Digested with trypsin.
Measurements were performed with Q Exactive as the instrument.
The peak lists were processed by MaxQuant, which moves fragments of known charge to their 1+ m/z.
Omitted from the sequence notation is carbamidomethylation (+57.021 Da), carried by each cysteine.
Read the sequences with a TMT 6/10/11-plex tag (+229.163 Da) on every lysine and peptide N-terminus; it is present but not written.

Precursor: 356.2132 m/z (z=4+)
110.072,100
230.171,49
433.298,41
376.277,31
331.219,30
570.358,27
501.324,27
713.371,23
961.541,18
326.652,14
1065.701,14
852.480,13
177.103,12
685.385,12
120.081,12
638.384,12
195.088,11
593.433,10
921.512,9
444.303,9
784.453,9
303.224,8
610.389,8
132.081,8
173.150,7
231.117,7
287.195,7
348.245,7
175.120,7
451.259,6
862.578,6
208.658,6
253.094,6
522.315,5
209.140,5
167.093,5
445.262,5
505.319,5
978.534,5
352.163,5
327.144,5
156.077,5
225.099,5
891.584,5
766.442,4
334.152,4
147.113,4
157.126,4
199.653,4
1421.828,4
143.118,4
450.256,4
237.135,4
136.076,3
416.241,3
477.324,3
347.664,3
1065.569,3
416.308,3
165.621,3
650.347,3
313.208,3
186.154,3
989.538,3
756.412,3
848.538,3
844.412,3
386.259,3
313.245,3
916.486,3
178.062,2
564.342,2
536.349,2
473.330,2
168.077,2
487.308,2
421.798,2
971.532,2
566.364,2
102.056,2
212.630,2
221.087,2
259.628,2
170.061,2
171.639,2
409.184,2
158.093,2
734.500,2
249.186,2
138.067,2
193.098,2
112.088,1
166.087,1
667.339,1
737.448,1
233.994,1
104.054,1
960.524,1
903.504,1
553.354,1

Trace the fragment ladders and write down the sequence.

The neutral mass of the precursor (m/z 356.2132, 4+) is 1420.824 Da.

y fragments, read from the C-terminus, starting with one water and one proton (19.018):
y1 376.277: +357.259 = K(+229.16)
y2 433.298: +57.021 = G
y3 570.358: +137.060 = H
y4 685.385: +115.027 = D
y5 784.453: +99.068 = V
y6 921.512: +137.059 = H
y7 978.534: +57.022 = G
Difference between MH+ and the last y ion: 443.30 = a gap that may be L/I + T, after taking off the terminal +229.16 (this step gives no order)

b series from the N-terminal end, starting value H+ (1.007):
b1 331.219: +330.212 = T with the terminal +229.16
b2 444.303: +113.084 = L/I
b3 501.324: +57.021 = G
b4 638.384: +137.060 = H
b5 737.448: +99.064 = V
b6 852.480: +115.032 = D
b7 989.538: +137.058 = H
The gap from the last b ion to the whole peptide (MH+, less water) is 414.28, which corresponds to a gap that may be G + K(+229.16) (this step gives no order)

Calculated mass 1420.819 Da; matched peptide TIGHVDHGK. The ladders do not distinguish L from I.

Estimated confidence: 99%
Fragment matches: 110.072 = immonium H | 167.093 = int. GH-CO | 195.088 = int. GH | 209.140 = int. HV-CO | 225.099 = int. DH-CO | 230.171 = intact tag | 237.135 = int. HV | 253.094 = int. DH | 303.224 = a1+ | 331.219 = b1+ | 352.163 = int. HVD | 376.277 = y1+ | 409.184 = int. GHVD | 416.308 = a2+ | 433.298 = y2+ | 444.303 = b2+ | 473.330 = a3+ | 501.324 = b3+ | 570.358 = y3+ | 610.389 = a4+ | 638.384 = b4+ | 685.385 = y4+ | 737.448 = b5+ | 766.442 = y5-H2O+ | 784.453 = y5+ | 852.480 = b6+ | 903.504 = y6-H2O+ | 921.512 = y6+ | 960.524 = y7-H2O+ | 961.541 = a7+ | 971.532 = b7-H2O+ | 978.534 = y7+ | 989.538 = b7+ | 1421.828 = p+